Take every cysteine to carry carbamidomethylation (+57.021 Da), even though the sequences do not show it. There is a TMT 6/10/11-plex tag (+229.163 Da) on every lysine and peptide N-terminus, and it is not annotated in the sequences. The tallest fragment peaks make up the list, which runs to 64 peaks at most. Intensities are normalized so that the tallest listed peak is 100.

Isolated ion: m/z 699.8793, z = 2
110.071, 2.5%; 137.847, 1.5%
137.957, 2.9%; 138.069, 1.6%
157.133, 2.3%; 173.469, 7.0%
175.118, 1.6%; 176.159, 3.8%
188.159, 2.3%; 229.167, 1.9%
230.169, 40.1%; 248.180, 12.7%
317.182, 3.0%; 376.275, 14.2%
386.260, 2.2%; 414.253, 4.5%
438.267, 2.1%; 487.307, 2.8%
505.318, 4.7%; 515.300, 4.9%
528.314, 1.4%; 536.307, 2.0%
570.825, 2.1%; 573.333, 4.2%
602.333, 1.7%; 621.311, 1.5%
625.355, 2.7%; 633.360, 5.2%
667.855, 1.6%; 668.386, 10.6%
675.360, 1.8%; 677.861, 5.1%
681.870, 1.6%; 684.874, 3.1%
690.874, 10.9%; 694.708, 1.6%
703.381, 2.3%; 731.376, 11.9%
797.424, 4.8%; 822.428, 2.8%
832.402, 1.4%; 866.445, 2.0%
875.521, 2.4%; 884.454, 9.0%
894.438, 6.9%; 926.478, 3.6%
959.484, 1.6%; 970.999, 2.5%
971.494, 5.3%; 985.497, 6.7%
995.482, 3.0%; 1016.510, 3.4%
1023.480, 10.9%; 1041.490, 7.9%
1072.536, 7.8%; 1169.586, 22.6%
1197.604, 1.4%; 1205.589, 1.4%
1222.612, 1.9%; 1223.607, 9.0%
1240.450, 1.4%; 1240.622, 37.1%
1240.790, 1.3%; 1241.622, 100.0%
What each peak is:
| m/z | ion |
|---|---|
| 376.275 | y_1 +K |
| 505.318 | y_2 +E |
| 668.386 | y_3 +Y |
| 797.424 | y_4 +E |
| 884.454 | y_5 +S |
| 985.497 | y_6 +T |
| 1072.536 | y_7 +S |
| 414.253 | b_2 +PS |
| 515.300 | b_3 +T |
| 602.333 | b_4 +S |
| 731.376 | b_5 +E |
| 894.438 | b_6 +Y |
| 1023.480 | b_7 +E |
| 866.445 | y_5-H2O |
| 386.260 | a_2 |
| 487.307 | a_3 |
| 703.381 | a_5 |
| 995.482 | a_7 |
| 690.874 | precursor-H2O^2+ |
| 230.169 | intact tag |
Rank 1: PSTSEYEK, 0.99
Elemental formula: C56[13C]8H101N11[15N]2O21 | Calculated monoisotopic mass: 1397.7444 Da | Error: -0.3 ppm | Backbone bonds with an ion: 7 of 7 | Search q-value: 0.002 | Protein match: Mitochondrial heat shock protein 60-like protein (CTHT_0006080, G0RYB3) | Residues: 382-389 | Protein's organism: Chaetomium thermophilum | Cleavage: one end was not made by the enzyme | Stretches of unproven order: none

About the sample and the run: Sample from Thermochaetoides thermophila. Recorded for this sample: strain: CGMCC 3.17990; material: mycelium; medium: CCM medium; time: 3 days growth; temperature: 30, 50 and 55 °C mixed in one TMT set; fraction: 7. The digest was prepared with trypsin. MS/MS on Q Exactive Plus, fragmentation by HCD.